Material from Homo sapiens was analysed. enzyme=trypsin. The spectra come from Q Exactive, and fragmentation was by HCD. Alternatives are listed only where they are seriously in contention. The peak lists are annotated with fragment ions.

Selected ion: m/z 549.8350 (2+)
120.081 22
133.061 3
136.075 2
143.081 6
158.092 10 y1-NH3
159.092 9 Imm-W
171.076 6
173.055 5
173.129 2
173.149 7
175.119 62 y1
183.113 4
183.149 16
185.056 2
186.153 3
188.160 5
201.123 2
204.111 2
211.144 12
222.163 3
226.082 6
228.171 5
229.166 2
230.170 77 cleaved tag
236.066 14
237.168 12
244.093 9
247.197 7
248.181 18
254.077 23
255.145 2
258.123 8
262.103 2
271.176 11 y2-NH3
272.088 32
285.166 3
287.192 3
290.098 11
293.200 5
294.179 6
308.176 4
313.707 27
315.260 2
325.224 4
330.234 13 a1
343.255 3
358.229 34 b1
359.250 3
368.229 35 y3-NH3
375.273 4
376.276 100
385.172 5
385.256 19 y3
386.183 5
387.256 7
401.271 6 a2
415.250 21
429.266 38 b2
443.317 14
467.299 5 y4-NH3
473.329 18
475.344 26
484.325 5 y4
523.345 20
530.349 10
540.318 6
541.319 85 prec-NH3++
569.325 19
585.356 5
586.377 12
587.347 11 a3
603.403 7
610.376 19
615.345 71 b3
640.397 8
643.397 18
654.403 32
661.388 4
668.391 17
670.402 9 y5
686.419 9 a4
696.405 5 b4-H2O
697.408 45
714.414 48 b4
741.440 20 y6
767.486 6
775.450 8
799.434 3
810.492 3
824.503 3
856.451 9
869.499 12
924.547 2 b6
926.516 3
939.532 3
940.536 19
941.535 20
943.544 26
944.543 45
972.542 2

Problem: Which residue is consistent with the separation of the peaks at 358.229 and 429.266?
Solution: Taking the difference yields 71.037, in agreement with alanine (A), residue mass 71.037.

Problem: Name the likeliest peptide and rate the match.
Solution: (+229.16)-QAWVPLR (95%)

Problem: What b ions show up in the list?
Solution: b1, b2, b3, b4 and b6.

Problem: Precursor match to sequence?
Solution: Theoretical m/z = 549.8347, thus error = +0.5 ppm.

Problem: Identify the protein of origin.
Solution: Inactive tyrosine-protein kinase 7 (PTK7, Q13308), residues 965 to 971.